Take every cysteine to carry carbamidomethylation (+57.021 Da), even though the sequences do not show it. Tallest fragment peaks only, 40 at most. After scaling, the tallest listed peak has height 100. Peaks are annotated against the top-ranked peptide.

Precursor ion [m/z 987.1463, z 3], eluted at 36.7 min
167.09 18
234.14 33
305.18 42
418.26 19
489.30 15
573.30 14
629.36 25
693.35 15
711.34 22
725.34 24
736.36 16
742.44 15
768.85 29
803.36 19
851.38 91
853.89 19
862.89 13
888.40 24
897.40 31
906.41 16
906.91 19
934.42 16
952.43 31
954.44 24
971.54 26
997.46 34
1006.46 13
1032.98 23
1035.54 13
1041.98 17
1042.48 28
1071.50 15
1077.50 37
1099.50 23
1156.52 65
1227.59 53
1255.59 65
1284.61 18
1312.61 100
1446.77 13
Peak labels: 234.14: y2 +SK, 305.18: y3 +A, 418.26: y4 +I, 489.30: y5 +A, 693.35: y7 +GM[+15.9949], 1035.54: y11, 573.30: b5, 736.36: b6 +Y, 851.38: b7 +D, 952.43: b8 +T, 1099.50: b9 +F, 1156.52: b10 +G, 1255.59: b11 +V, 1312.61: b12 +G, 725.34: b13(2+) +H, 768.85: b14(2+) +S, 862.89: b16(2+) +ST, 906.41: b17(2+) +S, 1006.46: b19(2+) +IS, 1041.98: b20(2+) +A, 1077.50: b21(2+) +A, 629.36: y7-64, 742.44: y8-64, 971.54: y11-64, 1446.77: y16-64, 934.42: b8-18, 803.36: b15-18(2+), 853.89: b16-18(2+), 897.40: b17-18(2+), 954.44: b18-17(2+), 997.46: b19-18(2+), 1032.98: b20-18(2+), 1071.50: a9, 1227.59: a11, 1284.61: a12, 906.91: b17(2+) isotope, 1042.48: b20(2+) isotope
Top hit: RTESVYDTFGVGHSSTSISAALGM[+15.9949]AIASK
Match confidence: 0.99
Modified residues: oxidation on M24
Mass error: -7.5 ppm
Matched intensity: 94%
Cleavages seen: 21 of 28
Protein: 1-deoxy-D-xylulose-5-phosphate synthase (dxs, A5FJQ7)
Residues: 105-133
Order not fixed by the main ion series: R1-V5, S15-T16, G23-M24, S28-K29

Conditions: Species sampled: Flavobacterium johnsoniae UW101. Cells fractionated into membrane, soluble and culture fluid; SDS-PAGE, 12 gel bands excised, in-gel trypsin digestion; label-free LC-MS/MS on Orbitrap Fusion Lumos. The protein sample was treated with trypsin for digestion. For these measurements the instrument was Orbitrap Fusion Lumos.